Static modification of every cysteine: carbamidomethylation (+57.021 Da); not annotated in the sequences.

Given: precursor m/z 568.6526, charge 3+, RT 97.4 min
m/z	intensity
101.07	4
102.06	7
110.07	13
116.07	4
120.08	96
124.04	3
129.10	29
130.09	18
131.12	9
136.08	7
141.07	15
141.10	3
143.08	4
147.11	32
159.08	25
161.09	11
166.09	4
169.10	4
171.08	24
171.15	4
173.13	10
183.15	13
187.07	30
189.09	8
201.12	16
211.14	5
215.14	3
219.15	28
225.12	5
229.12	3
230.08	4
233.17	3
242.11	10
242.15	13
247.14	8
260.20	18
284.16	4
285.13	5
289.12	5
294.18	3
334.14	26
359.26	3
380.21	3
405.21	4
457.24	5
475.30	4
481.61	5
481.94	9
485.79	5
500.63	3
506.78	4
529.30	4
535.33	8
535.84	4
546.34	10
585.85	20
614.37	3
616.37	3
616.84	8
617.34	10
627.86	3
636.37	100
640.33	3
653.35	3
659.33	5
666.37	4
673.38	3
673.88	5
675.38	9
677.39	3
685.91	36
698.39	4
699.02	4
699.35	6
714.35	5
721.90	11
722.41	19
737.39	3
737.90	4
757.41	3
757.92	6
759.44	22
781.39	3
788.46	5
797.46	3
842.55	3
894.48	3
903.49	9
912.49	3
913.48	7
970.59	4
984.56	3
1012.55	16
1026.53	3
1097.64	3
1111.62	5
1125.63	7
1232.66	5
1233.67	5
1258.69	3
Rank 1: GEFVTTVQQRGAAVIK
Probability correct: 99%
Modifications: none | Molecular formula: C75H126N22O23 | Calculated mass: 1702.9366 Da | Cleavages seen: 9 of 15 | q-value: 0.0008 | Protein: Malate dehydrogenase, cytoplasmic (MDH1, P40925) | Residues: 221-236 | Precursor neutral mass: 1702.936 Da | Order taken from the database: G1-E2, Q8-A13
Fragment ions:
y12(2+) 636.37
immonium F 120.08
y13(2+) 685.91
y1 147.11
b2 187.07
y1-18 129.10
internal FV-28 219.15
b3 334.14
a2 159.08
y14(2+) 759.44
y11(2+) 585.85
y2 260.20
y1-17 130.09
internal VT 201.12
internal AAV 242.15
internal VT-28 173.13
internal FV 247.14
y10(2+) 535.33
immonium E 102.06
y9(2+) 485.79
immonium Q 101.07
internal AA 143.08
y3 359.26
y12-17(2+) 627.86
y13-17(2+) 677.39

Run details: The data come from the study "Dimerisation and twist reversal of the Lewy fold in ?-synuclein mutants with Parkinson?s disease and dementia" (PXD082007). The sample under study is from Homo sapiens. Recorded for this sample: material: brain; extract: sarkosyl-insoluble fraction; method: label-free LC-MS/MS, Q Exactive Plus. Proteins were digested with trypsin. Method used for fragmentation: HCD.